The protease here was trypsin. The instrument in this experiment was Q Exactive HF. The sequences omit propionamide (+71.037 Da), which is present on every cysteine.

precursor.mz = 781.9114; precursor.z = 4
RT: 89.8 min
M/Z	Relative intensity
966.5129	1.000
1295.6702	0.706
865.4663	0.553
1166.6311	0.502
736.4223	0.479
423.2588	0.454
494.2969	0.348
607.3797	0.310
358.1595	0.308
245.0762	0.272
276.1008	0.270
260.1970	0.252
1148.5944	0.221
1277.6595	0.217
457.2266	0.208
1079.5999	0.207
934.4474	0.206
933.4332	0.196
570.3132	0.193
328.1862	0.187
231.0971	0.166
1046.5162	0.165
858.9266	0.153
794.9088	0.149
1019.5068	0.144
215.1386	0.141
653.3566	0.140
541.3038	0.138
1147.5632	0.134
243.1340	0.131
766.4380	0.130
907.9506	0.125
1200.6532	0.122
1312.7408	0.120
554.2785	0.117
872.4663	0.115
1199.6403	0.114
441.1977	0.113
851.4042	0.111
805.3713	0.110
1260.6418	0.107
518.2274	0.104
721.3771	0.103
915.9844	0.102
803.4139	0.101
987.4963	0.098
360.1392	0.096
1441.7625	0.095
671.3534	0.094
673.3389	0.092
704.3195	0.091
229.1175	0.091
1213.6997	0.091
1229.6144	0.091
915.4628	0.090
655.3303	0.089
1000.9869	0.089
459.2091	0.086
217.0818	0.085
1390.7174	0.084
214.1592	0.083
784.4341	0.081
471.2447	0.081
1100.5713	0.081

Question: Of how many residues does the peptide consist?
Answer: 27 residues.

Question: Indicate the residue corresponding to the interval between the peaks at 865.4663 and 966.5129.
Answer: The spacing comes out at 101.0466. That corresponds to threonine (T), residue mass 101.0477.

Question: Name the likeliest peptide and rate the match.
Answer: VLDELTLTKADLEM(ox)QIESLTEELAYLK
Probability correct: 99%

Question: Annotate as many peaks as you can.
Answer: 966.5129 y8 | 1295.6702 y11 | 865.4663 y7 | 1166.6311 y10 | 736.4223 y6 | 423.2588 y3 | 494.2969 y4 | 607.3797 y5 | 358.1595 LDE internal | 245.0762 DE internal | 276.1008 M(ox)Q internal | 260.1970 y2 | 1277.6595 y11-H2O | 457.2266 b4 | 1079.5999 y9 | 570.3132 b5 | 328.1862 b3 | 231.0971 TE internal | 858.9266 b15^2+ | 794.9088 b14^2+ | 215.1386 LT internal | 653.3566 b6-H2O | 243.1340 EL internal | 766.4380 b7-H2O | 1200.6532 b11 iso1 | 1312.7408 b12 | 1199.6403 b11 | 518.2274 LEM(ox)Q internal | 360.1392 TEE internal | 1441.7625 b13 | 671.3534 b6 | 229.1175 LD internal | 459.2091 DELT internal | 217.0818 ES internal | 1390.7174 y24-NH3^2+ | 784.4341 b7 | 471.2447 LDEL internal

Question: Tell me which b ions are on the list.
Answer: b3, b4, b5, b6, b7, b11, b12, b13, b14 and b15.

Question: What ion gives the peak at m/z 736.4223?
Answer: The peak at m/z 736.4223 is y6: the last 6 residues (ELAYLK), charge 1+.

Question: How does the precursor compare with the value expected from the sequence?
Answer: Error +0.5 ppm vs. calculated m/z 781.9110.

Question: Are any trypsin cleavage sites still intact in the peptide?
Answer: 1 left uncut: after K9.